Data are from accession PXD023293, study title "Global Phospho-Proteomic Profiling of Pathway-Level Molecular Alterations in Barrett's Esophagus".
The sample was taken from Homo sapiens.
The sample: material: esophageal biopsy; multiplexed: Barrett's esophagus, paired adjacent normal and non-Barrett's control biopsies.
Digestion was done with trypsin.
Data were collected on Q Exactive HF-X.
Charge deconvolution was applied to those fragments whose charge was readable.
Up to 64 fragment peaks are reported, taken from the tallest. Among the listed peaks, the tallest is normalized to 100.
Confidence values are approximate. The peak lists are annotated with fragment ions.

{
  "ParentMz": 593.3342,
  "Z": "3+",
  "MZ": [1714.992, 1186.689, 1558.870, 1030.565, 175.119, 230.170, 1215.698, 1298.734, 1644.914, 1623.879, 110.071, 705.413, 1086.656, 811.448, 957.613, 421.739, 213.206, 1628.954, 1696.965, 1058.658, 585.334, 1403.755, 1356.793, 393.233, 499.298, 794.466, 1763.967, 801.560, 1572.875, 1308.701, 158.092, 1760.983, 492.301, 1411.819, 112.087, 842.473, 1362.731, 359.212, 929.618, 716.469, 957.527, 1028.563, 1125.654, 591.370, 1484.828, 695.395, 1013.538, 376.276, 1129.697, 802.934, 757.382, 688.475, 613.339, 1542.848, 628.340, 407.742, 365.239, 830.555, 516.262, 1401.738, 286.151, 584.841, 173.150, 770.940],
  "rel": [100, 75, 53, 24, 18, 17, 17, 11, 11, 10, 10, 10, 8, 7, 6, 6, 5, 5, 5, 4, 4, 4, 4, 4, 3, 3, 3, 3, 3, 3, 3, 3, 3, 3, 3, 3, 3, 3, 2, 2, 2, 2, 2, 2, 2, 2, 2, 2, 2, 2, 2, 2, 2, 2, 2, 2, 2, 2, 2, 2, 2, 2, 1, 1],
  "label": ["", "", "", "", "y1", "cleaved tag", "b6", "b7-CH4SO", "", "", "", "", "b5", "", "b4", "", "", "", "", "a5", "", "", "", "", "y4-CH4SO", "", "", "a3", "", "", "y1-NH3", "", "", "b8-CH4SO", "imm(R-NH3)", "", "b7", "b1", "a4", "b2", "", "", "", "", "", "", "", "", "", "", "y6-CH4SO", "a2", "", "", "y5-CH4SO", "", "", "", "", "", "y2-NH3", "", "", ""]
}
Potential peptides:
* [TMT6plex]-EK[TMT6plex]LQEEM[Oxidation]LQR (confidence 90%)
Elemental formula: C70[13C]8H134N18[15N]2O24S | Precursor error: -0.1 ppm | Intensity explained: 22% | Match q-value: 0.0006 | From protein: Vimentin (VIM, P08670) | Residues: 187-196 | Taxon: Homo sapiens | Observed mass: 1776.981 Da